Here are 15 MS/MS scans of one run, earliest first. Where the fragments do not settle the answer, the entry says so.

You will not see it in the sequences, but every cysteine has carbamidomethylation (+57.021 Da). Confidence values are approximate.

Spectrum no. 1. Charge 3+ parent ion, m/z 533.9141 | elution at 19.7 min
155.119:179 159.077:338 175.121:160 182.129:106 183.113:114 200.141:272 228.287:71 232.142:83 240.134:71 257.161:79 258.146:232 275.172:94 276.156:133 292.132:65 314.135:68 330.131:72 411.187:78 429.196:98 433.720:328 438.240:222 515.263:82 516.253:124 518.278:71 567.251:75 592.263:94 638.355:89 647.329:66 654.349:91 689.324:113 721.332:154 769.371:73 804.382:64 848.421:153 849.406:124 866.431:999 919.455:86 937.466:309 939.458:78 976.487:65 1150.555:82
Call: SAGSM(ox)SSSNKELEEK (highly likely, 90%)
Intensity explained: 19%
Fragment assignments:
155.119 179 none
159.077 338 b2
175.121 160 none
182.129 106 none
183.113 114 none
200.141 272 none
228.287 71 none
232.142 83 none
240.134 71 none
257.161 79 none
258.146 232 y2-H2O
275.172 94 none
276.156 133 y2
292.132 65 none
314.135 68 none
330.131 72 none
411.187 78 none
429.196 98 none
433.720 328 none
438.240 222 none
515.263 82 none
516.253 124 none
518.278 71 y4
567.251 75 none
592.263 94 none
638.355 89 none
647.329 66 y5
654.349 91 none
689.324 113 none
721.332 154 y13 2+
769.371 73 none
804.382 64 none
848.421 153 none
849.406 124 none
866.431 999 none
919.455 86 none
937.466 309 none
939.458 78 none
976.487 65 y8
1150.555 82 y10

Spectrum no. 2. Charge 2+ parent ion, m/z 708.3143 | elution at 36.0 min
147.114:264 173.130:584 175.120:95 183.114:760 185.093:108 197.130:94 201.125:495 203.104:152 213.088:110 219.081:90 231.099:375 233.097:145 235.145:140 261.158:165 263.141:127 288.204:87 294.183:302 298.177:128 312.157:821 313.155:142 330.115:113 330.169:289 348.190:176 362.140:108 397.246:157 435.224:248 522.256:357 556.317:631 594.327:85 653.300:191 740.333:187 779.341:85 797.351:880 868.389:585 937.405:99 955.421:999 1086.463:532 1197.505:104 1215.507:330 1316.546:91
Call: VTEMSAGSMSSSNK (almost certain, 99%)
Intensity explained: 79%
Fragment assignments:
147.114 264 y1
173.130 584 a2
175.120 95 none
183.114 760 b2-H2O
185.093 108 none
197.130 94 none
201.125 495 b2
203.104 152 internal TE-CO
213.088 110 internal TE-H2O
219.081 90 internal MS
231.099 375 internal TE
233.097 145 none
235.145 140 none
261.158 165 y2
263.141 127 none
288.204 87 none
294.183 302 none
298.177 128 none
312.157 821 b3-H2O
313.155 142 none
330.115 113 none
330.169 289 b3
348.190 176 y3
362.140 108 internal TEM
397.246 157 none
435.224 248 y4
522.256 357 y5
556.317 631 none
594.327 85 none
653.300 191 y6
740.333 187 y7
779.341 85 y8-H2O
797.351 880 y8
868.389 585 y9
937.405 99 y10-H2O
955.421 999 y10
1086.463 532 y11
1197.505 104 y12-H2O
1215.507 330 y12
1316.546 91 y13

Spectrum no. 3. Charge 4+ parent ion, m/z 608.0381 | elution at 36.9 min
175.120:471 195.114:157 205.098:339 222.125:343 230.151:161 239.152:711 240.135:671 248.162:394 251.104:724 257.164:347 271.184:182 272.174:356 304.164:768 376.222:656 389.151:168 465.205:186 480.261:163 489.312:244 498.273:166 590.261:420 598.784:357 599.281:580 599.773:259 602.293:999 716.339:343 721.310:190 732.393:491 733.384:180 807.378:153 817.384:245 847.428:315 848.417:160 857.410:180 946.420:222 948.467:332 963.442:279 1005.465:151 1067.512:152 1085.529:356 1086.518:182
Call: KQPGSM(ox)ATNEHFHTN(deam)NEIGATK (more likely than not, 80%) / KQPGSM(ox)ATNEHFHTNN(deam)EIGATK (less likely, 10%) / KQP(ox)GSMATNEHFHTN(deam)NEIGATK (less likely, 5%)
Too few site-determining ions to place the modification firmly.
Fragment assignments, taking the likeliest candidate:
175.120 471 none
195.114 157 none
205.098 339 none
222.125 343 none
230.151 161 y2-H2O
239.152 711 b2-H2O
240.135 671 b2-NH3
248.162 394 y2
251.104 724 none
257.164 347 b2
271.184 182 none
272.174 356 none
304.164 768 none
376.222 656 y4
389.151 168 internal PGSM(ox)
465.205 186 none
480.261 163 b5-H2O
489.312 244 y5
498.273 166 b5
590.261 420 b11-H2O 2+
598.784 357 none
599.281 580 b11 2+
599.773 259 none
602.293 999 none
716.339 343 b7
721.310 190 none
732.393 491 y7
733.384 180 none
807.378 153 none
817.384 245 b8
847.428 315 y8
848.417 160 none
857.410 180 y15 2+
946.420 222 none
948.467 332 y9
963.442 279 none
1005.465 151 none
1067.512 152 y10-H2O
1085.529 356 y10
1086.518 182 none

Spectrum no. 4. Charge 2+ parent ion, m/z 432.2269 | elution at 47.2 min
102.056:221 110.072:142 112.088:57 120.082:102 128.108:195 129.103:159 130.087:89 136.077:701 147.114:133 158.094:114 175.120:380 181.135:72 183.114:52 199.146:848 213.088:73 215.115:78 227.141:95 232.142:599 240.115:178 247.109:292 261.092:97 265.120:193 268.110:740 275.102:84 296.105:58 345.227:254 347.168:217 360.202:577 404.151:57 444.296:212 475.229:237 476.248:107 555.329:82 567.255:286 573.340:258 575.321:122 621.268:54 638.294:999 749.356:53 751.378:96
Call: INEDLMK at M+1 (less likely, 35%)
Fragment assignments:
102.056 221 E immonium
110.072 142 none
112.088 57 none
120.082 102 none
128.108 195 none
129.103 159 y1-H2O
130.087 89 y1-NH3
136.077 701 none
147.114 133 y1
158.094 114 none
175.120 380 none
181.135 72 none
183.114 52 none
199.146 848 none
213.088 73 none
215.115 78 none
227.141 95 none
232.142 599 none
240.115 178 none
247.109 292 none
261.092 97 none
265.120 193 none
268.110 740 none
275.102 84 none
296.105 58 none
345.227 254 none
347.168 217 none
360.202 577 none
404.151 57 none
444.296 212 none
475.229 237 none
476.248 107 none
555.329 82 none
567.255 286 none
573.340 258 none
575.321 122 none
621.268 54 none
638.294 999 none
749.356 53 y6
751.378 96 none

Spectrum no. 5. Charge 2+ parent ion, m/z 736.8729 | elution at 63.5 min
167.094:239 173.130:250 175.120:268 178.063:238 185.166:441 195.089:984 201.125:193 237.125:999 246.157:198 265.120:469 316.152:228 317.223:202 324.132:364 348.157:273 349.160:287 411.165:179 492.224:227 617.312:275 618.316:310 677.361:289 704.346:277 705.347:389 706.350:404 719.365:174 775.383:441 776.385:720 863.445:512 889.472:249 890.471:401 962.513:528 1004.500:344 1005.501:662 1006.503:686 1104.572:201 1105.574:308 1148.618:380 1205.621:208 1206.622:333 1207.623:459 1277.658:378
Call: GHESVVWSASLSGR at M+1 (almost certain, 99%)
Intensity explained: 31%
Fragment assignments:
167.094 239 a2
173.130 250 none
175.120 268 y1
178.063 238 none
185.166 441 none
195.089 984 b2
201.125 193 none
237.125 999 none
246.157 198 none
265.120 469 none
316.152 228 internal ESV
317.223 202 none
324.132 364 b3
348.157 273 none
349.160 287 none
411.165 179 b4
492.224 227 b5-H2O
617.312 275 none
618.316 310 none
677.361 289 y7
704.346 277 none
705.347 389 none
706.350 404 none
719.365 174 none
775.383 441 none
776.385 720 none
863.445 512 y8
889.472 249 none
890.471 401 none
962.513 528 y9
1004.500 344 none
1005.501 662 none
1006.503 686 none
1104.572 201 none
1105.574 308 none
1148.618 380 y11
1205.621 208 none
1206.622 333 none
1207.623 459 none
1277.658 378 y12

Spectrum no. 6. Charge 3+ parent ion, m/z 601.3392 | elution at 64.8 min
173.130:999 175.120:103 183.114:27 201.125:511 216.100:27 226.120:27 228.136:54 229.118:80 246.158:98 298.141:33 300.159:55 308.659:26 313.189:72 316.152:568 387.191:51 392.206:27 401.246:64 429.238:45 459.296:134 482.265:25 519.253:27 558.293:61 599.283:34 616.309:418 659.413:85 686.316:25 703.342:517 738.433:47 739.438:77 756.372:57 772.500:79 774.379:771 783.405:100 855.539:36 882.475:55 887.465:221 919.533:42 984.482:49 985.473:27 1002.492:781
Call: TNDKVPGAVM(ox)LSLPSKK at M+1 (highly likely, 90%)
Intensity explained: 10%
Fragment assignments:
173.130 999 none
175.120 103 none
183.114 27 none
201.125 511 none
216.100 27 b2
226.120 27 none
228.136 54 none
229.118 80 none
246.158 98 none
298.141 33 none
300.159 55 none
308.659 26 none
313.189 72 none
316.152 568 none
387.191 51 none
392.206 27 b8 2+
401.246 64 none
429.238 45 none
459.296 134 y4
482.265 25 none
519.253 27 none
558.293 61 b5
599.283 34 none
616.309 418 none
659.413 85 y6
686.316 25 none
703.342 517 none
738.433 47 none
739.438 77 none
756.372 57 none
772.500 79 y7
774.379 771 none
783.405 100 b8
855.539 36 y8-CH4SO
882.475 55 b9
887.465 221 none
919.533 42 y8
984.482 49 none
985.473 27 none
1002.492 781 none

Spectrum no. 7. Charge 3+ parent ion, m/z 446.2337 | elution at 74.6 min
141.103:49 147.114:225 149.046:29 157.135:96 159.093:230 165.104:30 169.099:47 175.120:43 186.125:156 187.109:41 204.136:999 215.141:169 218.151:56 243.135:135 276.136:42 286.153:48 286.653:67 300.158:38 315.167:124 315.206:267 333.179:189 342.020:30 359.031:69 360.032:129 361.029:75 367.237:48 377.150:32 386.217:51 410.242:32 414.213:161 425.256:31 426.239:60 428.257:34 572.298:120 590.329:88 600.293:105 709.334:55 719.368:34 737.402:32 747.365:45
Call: REQWFFQPAK (almost certain, 99%)
Intensity explained: 36%
Fragment assignments:
141.103 49 none
147.114 225 y1
149.046 29 none
157.135 96 none
159.093 230 W immonium
165.104 30 none
169.099 47 none
175.120 43 none
186.125 156 none
187.109 41 none
204.136 999 none
215.141 169 none
218.151 56 y2
243.135 135 none
276.136 42 none
286.153 48 b2
286.653 67 none
300.158 38 none
315.167 124 none
315.206 267 y3
333.179 189 none
342.020 30 none
359.031 69 none
360.032 129 none
361.029 75 none
367.237 48 none
377.150 32 none
386.217 51 a3
410.242 32 none
414.213 161 b3
425.256 31 y4-H2O
426.239 60 y4-NH3
428.257 34 none
572.298 120 a4
590.329 88 y5
600.293 105 b4
709.334 55 none
719.368 34 a5
737.402 32 y6
747.365 45 b5

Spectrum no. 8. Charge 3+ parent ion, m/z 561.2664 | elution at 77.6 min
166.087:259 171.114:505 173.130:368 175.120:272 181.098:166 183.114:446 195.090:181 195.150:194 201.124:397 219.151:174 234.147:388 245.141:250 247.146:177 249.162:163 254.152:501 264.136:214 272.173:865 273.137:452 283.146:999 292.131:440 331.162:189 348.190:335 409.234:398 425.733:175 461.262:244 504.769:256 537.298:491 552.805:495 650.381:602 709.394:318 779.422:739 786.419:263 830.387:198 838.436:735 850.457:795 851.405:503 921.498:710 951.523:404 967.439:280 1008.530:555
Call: FYQYIHDQVGHGAF (about even, 60%)
Fragment assignments:
166.087 259 y1
171.114 505 none
173.130 368 none
175.120 272 none
181.098 166 none
183.114 446 none
195.090 181 none
195.150 194 none
201.124 397 none
219.151 174 none
234.147 388 none
245.141 250 none
247.146 177 none
249.162 163 none
254.152 501 none
264.136 214 none
272.173 865 none
273.137 452 none
283.146 999 a2
292.131 440 none
331.162 189 none
348.190 335 none
409.234 398 none
425.733 175 none
461.262 244 none
504.769 256 none
537.298 491 none
552.805 495 none
650.381 602 none
709.394 318 none
779.422 739 none
786.419 263 none
830.387 198 y8
838.436 735 none
850.457 795 none
851.405 503 none
921.498 710 none
951.523 404 none
967.439 280 b7
1008.530 555 none

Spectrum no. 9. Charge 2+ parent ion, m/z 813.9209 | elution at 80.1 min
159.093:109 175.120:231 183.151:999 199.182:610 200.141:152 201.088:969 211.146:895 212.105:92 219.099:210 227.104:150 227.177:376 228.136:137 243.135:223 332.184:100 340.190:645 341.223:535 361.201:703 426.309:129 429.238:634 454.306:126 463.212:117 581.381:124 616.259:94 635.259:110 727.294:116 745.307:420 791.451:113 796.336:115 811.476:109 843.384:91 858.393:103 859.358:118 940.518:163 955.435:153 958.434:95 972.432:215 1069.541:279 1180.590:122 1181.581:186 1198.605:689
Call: LLNIKNDEEEPLEA (almost certain, 99%)
Intensity explained: 71%
Fragment assignments:
159.093 109 none
175.120 231 none
183.151 999 internal PL-CO
199.182 610 a2
200.141 152 internal LN-CO
201.088 969 y2-H2O
211.146 895 internal PL
212.105 92 none
219.099 210 y2
227.104 150 internal EP
227.177 376 b2
228.136 137 internal LN
243.135 223 internal LE
332.184 100 y3
340.190 645 internal EPL
341.223 535 b3
361.201 703 none
426.309 129 a4
429.238 634 y4
454.306 126 b4
463.212 117 none
581.381 124 none
616.259 94 none
635.259 110 none
727.294 116 none
745.307 420 none
791.451 113 none
796.336 115 none
811.476 109 b7
843.384 91 none
858.393 103 none
859.358 118 none
940.518 163 b8
955.435 153 none
958.434 95 none
972.432 215 none
1069.541 279 none
1180.590 122 b10-H2O
1181.581 186 b10-NH3
1198.605 689 b10

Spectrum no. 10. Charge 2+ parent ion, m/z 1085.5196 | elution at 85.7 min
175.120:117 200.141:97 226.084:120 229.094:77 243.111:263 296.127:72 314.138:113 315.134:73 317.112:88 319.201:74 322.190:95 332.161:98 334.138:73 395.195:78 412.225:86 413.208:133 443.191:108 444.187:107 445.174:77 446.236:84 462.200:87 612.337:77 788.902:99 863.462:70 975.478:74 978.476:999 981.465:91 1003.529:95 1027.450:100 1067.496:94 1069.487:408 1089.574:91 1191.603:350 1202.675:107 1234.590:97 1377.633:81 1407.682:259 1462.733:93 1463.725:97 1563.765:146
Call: AENQYGVSEPLTMDDSITAK at M+1 (highly likely, 90%)
Intensity explained: 22%
Fragment assignments:
175.120 117 none
200.141 97 y2-H2O
226.084 120 none
229.094 77 none
243.111 263 none
296.127 72 none
314.138 113 none
315.134 73 b3
317.112 88 none
319.201 74 y3
322.190 95 none
332.161 98 none
334.138 73 none
395.195 78 none
412.225 86 none
413.208 133 none
443.191 108 b4
444.187 107 none
445.174 77 none
446.236 84 none
462.200 87 none
612.337 77 none
788.902 99 none
863.462 70 none
975.478 74 none
978.476 999 none
981.465 91 y9
1003.529 95 none
1027.450 100 none
1067.496 94 none
1069.487 408 none
1089.574 91 none
1191.603 350 y11
1202.675 107 none
1234.590 97 none
1377.633 81 none
1407.682 259 y13
1462.733 93 none
1463.725 97 none
1563.765 146 y15

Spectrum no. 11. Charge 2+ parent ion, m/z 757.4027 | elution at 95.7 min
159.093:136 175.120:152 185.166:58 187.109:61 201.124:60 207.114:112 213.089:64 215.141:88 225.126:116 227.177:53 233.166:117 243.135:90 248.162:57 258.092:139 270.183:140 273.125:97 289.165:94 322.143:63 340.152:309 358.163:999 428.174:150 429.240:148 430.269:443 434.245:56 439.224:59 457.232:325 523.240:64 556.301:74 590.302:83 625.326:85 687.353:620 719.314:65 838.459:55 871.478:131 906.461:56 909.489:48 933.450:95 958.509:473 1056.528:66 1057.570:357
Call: (ac)-LSDVVSIAPCPSVK (highly likely, 85%)
Intensity explained: 72%
Fragment assignments:
159.093 136 none
175.120 152 none
185.166 58 none
187.109 61 internal VS
201.124 60 internal SI
207.114 112 none
213.089 64 none
215.141 88 a2
225.126 116 b2-H2O
227.177 53 none
233.166 117 none
243.135 90 b2
248.162 57 none
258.092 139 internal PC
270.183 140 none
273.125 97 none
289.165 94 none
322.143 63 none
340.152 309 b3-H2O
358.163 999 b3
428.174 150 none
429.240 148 a4
430.269 443 y4
434.245 56 none
439.224 59 b4-H2O
457.232 325 b4
523.240 64 none
556.301 74 b5
590.302 83 y5
625.326 85 b6-H2O
687.353 620 y6
719.314 65 none
838.459 55 none
871.478 131 y8
906.461 56 none
909.489 48 none
933.450 95 none
958.509 473 y9
1056.528 66 none
1057.570 357 y10

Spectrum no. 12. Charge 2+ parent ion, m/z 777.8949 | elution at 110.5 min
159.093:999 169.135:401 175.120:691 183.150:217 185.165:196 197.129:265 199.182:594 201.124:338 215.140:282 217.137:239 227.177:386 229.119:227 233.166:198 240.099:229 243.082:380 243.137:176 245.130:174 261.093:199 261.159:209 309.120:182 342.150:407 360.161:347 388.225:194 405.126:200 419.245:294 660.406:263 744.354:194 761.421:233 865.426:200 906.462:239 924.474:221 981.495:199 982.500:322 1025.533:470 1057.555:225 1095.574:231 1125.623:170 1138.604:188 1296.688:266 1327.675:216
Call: EQSAITYWMVAVR at M+1 (almost certain, 99%)
Intensity explained: 28%
Fragment assignments:
159.093 999 W immonium
169.135 401 none
175.120 691 y1
183.150 217 none
185.165 196 none
197.129 265 none
199.182 594 none
201.124 338 none
215.140 282 none
217.137 239 none
227.177 386 none
229.119 227 none
233.166 198 none
240.099 229 b2-H2O
243.082 380 none
243.137 176 none
245.130 174 none
261.093 199 none
261.159 209 none
309.120 182 none
342.150 407 none
360.161 347 none
388.225 194 none
405.126 200 none
419.245 294 none
660.406 263 none
744.354 194 none
761.421 233 y6
865.426 200 none
906.462 239 none
924.474 221 y7
981.495 199 none
982.500 322 none
1025.533 470 y8
1057.555 225 none
1095.574 231 none
1125.623 170 none
1138.604 188 y9
1296.688 266 y11
1327.675 216 none

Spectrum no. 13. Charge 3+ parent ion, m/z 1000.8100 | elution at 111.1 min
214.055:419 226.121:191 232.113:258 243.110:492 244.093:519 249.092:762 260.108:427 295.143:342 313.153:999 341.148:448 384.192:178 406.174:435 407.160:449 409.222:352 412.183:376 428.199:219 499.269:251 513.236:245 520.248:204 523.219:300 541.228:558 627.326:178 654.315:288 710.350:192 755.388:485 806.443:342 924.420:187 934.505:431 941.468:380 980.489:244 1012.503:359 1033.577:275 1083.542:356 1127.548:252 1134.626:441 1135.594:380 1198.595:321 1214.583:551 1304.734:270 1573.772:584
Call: SD(-h2o)GVAEIVCVSVNDPYVMAAWGAQHNTK (less likely, 25%) / S(-h2o)DGVAEIVCVSVNDPYVMAAWGAQHNTK (less likely, 15%)
Too few site-determining ions to place the modification firmly.
Fragment assignments, taking the likeliest candidate:
214.055 419 none
226.121 191 none
232.113 258 none
243.110 492 none
244.093 519 none
249.092 762 none
260.108 427 none
295.143 342 none
313.153 999 a4
341.148 448 b4
384.192 178 a5
406.174 435 none
407.160 449 none
409.222 352 none
412.183 376 b5
428.199 219 none
499.269 251 y4
513.236 245 a6
520.248 204 none
523.219 300 b6-H2O
541.228 558 b6
627.326 178 y5
654.315 288 b7
710.350 192 none
755.388 485 y7
806.443 342 none
924.420 187 none
934.505 431 none
941.468 380 y8
980.489 244 none
1012.503 359 y9
1033.577 275 none
1083.542 356 y10
1127.548 252 none
1134.626 441 none
1135.594 380 none
1198.595 321 b12
1214.583 551 y11
1304.734 270 none
1573.772 584 y14

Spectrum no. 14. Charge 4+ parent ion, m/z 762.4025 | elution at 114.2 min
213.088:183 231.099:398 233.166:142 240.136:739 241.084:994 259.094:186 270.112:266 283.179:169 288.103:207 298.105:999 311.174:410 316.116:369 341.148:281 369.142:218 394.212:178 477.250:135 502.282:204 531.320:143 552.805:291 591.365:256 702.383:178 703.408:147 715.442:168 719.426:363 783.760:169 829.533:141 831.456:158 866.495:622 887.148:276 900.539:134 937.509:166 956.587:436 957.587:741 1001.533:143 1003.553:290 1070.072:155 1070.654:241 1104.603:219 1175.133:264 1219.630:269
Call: EEGAPAAAPLHELLQDALDTHFQGLVFR at M+1 (highly likely, 90%)
Intensity explained: 68%
Fragment assignments:
213.088 183 none
231.099 398 a2
233.166 142 none
240.136 739 internal APA
241.084 994 b2-H2O
259.094 186 b2
270.112 266 none
283.179 169 none
288.103 207 none
298.105 999 b3-H2O
311.174 410 internal APAA
316.116 369 b3
341.148 281 none
369.142 218 b4-H2O
394.212 178 none
477.250 135 internal PLHE
502.282 204 y8 2+
531.320 143 none
552.805 291 y9 2+
591.365 256 y5
702.383 178 y12 2+
703.408 147 none
715.442 168 none
719.426 363 y6
783.760 169 y20 3+
829.533 141 none
831.456 158 none
866.495 622 y7
887.148 276 y24 3+
900.539 134 none
937.509 166 none
956.587 436 none
957.587 741 none
1001.533 143 y17 2+
1003.553 290 y8
1070.072 155 y18 2+
1070.654 241 none
1104.603 219 y9
1175.133 264 y20 2+
1219.630 269 y10

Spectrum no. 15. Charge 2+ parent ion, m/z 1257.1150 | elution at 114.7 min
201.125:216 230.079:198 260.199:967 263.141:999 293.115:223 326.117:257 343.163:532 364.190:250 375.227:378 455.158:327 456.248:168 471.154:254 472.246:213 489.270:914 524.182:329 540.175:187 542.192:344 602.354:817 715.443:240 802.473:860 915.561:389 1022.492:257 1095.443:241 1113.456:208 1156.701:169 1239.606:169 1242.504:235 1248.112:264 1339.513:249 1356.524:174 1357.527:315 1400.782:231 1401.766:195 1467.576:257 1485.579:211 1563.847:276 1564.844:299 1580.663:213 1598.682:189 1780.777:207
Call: TGYESFDKYEDQIISIINDLK and a sodium ion in place of a proton (+21.982 Da), position not fixed by the fragments (highly likely, 90%)
Fragment assignments:
201.125 216 internal IS
230.079 198 internal ND
260.199 967 y2
263.141 999 none
293.115 223 internal YE
326.117 257 none
343.163 532 internal IND
364.190 250 none
375.227 378 y3
455.158 327 b4-H2O
456.248 168 internal IIND
471.154 254 none
472.246 213 y4-NH3
489.270 914 y4
524.182 329 none
540.175 187 none
542.192 344 b5-H2O
602.354 817 y5
715.443 240 y6
802.473 860 y7
915.561 389 y8
1022.492 257 none
1095.443 241 b9-H2O
1113.456 208 b9
1156.701 169 y10
1239.606 169 none
1242.504 235 b10
1248.112 264 precursor-H2O 2+
1339.513 249 b11-H2O
1356.524 174 none
1357.527 315 b11
1400.782 231 y12
1401.766 195 none
1467.576 257 b12-H2O
1485.579 211 b12
1563.847 276 y13
1564.844 299 y13 13C
1580.663 213 b13-H2O
1598.682 189 b13
1780.777 207 b15-H2O

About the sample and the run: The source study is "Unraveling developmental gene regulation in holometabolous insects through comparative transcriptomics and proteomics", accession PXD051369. Sample origin: Bombyx mori. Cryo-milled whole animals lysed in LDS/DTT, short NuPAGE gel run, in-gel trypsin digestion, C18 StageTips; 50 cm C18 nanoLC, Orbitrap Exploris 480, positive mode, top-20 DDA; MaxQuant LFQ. Experimental condition: material: whole animal; time: egg, freshly laid (white); stage: egg. The sample was digested using trypsin. Run on Orbitrap Exploris 480, fragmented with HCD.